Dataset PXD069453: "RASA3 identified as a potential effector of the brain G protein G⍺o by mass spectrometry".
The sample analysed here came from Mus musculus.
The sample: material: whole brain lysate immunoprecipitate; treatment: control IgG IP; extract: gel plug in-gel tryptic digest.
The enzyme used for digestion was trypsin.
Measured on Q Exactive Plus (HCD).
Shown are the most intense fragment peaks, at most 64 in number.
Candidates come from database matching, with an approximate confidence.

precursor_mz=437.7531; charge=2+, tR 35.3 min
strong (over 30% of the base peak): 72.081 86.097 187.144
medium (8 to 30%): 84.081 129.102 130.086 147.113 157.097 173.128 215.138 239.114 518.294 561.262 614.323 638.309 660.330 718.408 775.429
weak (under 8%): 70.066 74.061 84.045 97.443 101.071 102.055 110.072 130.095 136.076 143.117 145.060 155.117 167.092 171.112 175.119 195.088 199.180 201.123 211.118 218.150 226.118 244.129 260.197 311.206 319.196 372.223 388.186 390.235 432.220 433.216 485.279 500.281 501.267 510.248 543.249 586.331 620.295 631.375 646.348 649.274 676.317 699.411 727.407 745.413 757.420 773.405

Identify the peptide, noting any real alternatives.
VGSLQATAK
Confidence: 99%

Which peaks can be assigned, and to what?
immonium V (72.081) | immonium L/I (86.097) | a2 (129.102) | y8 (775.429) | immonium K-NH3 (84.081) | y1 (147.113) | b2 (157.097) | y1-NH3 (130.086) | y5 (518.294) | y7 (718.408) | y4 (390.235) | immonium Q (101.071) | y3 (319.196) | y5-NH3 (501.267) | y2-NH3 (201.123) | immonium T (74.061) | immonium Q-NH3 (84.045) | y6 (631.375) | b3 (244.129) | y8-H2O (757.420) | y2 (218.150) | b3-H2O (226.118) | y5-H2O (500.281) | internal-GS (145.060) | y4-H2O (372.223)

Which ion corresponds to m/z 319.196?
The ion at m/z 319.196 is y3, corresponding to the last 3 residues (TAK), charge 1+.

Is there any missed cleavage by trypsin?
The peptide contains none.

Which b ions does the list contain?
b2 and b3.

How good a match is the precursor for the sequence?
Error in ppm: -0.4 (calculated m/z 437.7533).